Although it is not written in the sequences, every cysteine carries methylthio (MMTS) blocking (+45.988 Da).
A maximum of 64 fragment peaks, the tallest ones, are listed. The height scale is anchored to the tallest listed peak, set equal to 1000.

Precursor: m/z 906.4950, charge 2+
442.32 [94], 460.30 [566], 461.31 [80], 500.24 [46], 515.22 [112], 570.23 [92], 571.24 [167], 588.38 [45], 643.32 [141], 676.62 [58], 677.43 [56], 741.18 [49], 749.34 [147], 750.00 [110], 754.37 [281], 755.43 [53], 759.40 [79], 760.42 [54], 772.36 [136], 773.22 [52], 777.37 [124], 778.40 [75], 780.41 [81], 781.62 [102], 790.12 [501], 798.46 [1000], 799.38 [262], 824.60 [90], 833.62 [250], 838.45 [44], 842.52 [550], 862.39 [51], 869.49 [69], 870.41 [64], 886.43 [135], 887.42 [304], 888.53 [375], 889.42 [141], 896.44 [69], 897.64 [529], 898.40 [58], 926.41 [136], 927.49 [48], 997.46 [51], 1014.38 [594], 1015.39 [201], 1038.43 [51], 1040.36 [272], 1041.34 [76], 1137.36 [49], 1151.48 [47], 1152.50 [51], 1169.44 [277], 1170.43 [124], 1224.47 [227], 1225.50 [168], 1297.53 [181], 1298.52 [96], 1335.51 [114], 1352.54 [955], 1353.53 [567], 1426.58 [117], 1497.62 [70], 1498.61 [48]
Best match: SKVAEKENKPIQPESK
Reliability: near certain
Chemical formula: C78H134N22O27
Matched intensity: 74%
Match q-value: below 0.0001
From protein: Hyaluronan/mRNA-binding protein domain-containing protein (BEMITA_LOCUS2887, A0A9P0EXT2)
Protein positions: 40-55
Observed mass: 1810.975 Da
Residues the ladder does not order: S1-V3, P10-I11, P13-K16
Peaks accounted for:
442.32 [94] (?), 460.30 [566] (y4), 461.31 [80] (y4 M+1), 500.24 [46] (?), 515.22 [112] (b5), 570.23 [92] (y5-H2O), 571.24 [167] (y5-NH3), 588.38 [45] (y5), 643.32 [141] (b6), 676.62 [58] (?), 677.43 [56] (?), 741.18 [49] (?), 749.34 [147] (y13²⁺), 750.00 [110] (?), 754.37 [281] (b7-H2O), 755.43 [53] (b7-H2O M+1), 759.40 [79] (?), 760.42 [54] (?), 772.36 [136] (b7), 773.22 [52] (b7 M+1), 777.37 [124] (?), 778.40 [75] (?), 780.41 [81] (?), 781.62 [102] (?), 790.12 [501] (b14²⁺ or y14-H2O²⁺), 798.46 [1000] (y7), 799.38 [262] (y7 M+1), 824.60 [90] (?), 833.62 [250] (?), 838.45 [44] (?), 842.52 [550] (?), 862.39 [51] (?), 869.49 [69] (?), 870.41 [64] (?), 886.43 [135] (b8), 887.42 [304] (?), 888.53 [375] (?), 889.42 [141] (?), 896.44 [69] (?), 897.64 [529] (parent-H2O²⁺), 898.40 [58] (?), 926.41 [136] (y8), 927.49 [48] (y8 M+1), 997.46 [51] (b9-NH3), 1014.38 [594] (b9), 1015.39 [201] (b9 M+1), 1038.43 [51] (?), 1040.36 [272] (y9), 1041.34 [76] (y9 M+1), 1137.36 [49] (?), 1151.48 [47] (y10-H2O), 1152.50 [51] (y10-NH3), 1169.44 [277] (y10), 1170.43 [124] (y10 M+1), 1224.47 [227] (b11), 1225.50 [168] (b11 M+1), 1297.53 [181] (y11), 1298.52 [96] (y11 M+1), 1335.51 [114] (b12-NH3), 1352.54 [955] (b12), 1353.53 [567] (b12 M+1), 1426.58 [117] (y12), 1497.62 [70] (y13), 1498.61 [48] (y13 M+1)

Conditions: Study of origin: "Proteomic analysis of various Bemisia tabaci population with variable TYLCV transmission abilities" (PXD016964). Sample species: Bemisia tabaci. Sample details: material: whole adult insects; medium: cotton seedlings. The proteins were cleaved with trypsin. Which instrument? LTQ Orbitrap Velos. Low-resolution MS/MS; allow 0.5 m/z on fragment masses.